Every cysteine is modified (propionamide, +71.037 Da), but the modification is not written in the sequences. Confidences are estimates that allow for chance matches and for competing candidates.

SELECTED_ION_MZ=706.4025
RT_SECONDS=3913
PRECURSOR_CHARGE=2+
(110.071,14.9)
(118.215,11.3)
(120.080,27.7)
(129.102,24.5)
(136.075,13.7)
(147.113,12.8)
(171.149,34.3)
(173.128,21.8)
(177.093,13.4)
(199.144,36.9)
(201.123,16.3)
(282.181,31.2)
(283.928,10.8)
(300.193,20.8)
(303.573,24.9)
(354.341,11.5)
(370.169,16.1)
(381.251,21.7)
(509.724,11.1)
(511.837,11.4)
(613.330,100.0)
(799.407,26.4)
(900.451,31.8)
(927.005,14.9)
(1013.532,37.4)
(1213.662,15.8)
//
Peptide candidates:
* VVTVLTWPGTNPK (very high, 99%)
Monoisotopic mass: 1410.7871 Da; Source protein: N-acyl-aliphatic-L-amino acid amidohydrolase (ACY1, F6REA4); Location: 59-71; Taxon: Bos taurus; Residues whose order the peaks leave open: P8-P12
Assignments: {"129.102": "y1-18", "147.113": "y1", "171.149": "a2", "173.128": "internal-VT-28", "199.144": "b2", "201.123": "internal-VT", "282.181": "b3-18", "300.193": "b3", "370.169": "internal-PGTN", "381.251": "b4-18", "613.330": "y6", "799.407": "y7", "900.451": "y8", "1013.532": "y9", "1213.662": "y11"}

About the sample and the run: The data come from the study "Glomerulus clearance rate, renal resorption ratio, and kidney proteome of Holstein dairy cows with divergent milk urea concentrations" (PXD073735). The sample was obtained from Bos taurus. Recorded for this sample: strain: German Holstein; material: kidney cortex and medulla; medium: total mixed ration, 15% crude protein. Proteins were proteolysed with trypsin. Mass spectrometer: Q Exactive HF.